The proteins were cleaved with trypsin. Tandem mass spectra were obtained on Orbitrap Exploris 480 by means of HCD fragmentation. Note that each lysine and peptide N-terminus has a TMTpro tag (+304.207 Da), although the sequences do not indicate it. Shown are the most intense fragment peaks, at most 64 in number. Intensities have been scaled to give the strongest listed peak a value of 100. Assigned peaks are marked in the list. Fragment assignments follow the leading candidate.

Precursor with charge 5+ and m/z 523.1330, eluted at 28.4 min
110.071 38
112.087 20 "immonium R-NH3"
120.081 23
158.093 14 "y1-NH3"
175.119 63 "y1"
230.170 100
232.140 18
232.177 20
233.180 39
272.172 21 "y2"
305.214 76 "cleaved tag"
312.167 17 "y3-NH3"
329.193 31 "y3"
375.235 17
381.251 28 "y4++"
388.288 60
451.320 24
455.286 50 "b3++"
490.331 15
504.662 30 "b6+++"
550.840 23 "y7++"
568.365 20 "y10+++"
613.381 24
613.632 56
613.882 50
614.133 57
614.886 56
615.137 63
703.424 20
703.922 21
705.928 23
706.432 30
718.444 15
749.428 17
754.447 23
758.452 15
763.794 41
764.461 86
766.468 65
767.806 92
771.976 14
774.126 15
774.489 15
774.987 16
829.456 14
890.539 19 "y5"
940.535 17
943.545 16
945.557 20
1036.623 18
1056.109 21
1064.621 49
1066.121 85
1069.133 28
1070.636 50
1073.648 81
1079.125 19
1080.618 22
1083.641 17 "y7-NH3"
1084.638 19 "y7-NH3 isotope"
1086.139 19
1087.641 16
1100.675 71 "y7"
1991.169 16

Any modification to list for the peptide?
Negative.

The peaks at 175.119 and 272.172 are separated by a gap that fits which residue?
Spacing 97.053 -> proline (P), residue mass 97.053.

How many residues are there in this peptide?
Length: 13 residues.

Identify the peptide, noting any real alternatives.
GKDIGKPIEKGPR (secure, 99%)

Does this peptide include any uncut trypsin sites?
Missed cleavages: 2; C-terminal to K2 and K10.

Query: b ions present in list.
b3 and b6.

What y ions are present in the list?
y1, y2, y3, y4, y5, y7 and y10.

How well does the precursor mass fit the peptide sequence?
The error is -1.6 ppm, given a calculated m/z of 523.1338.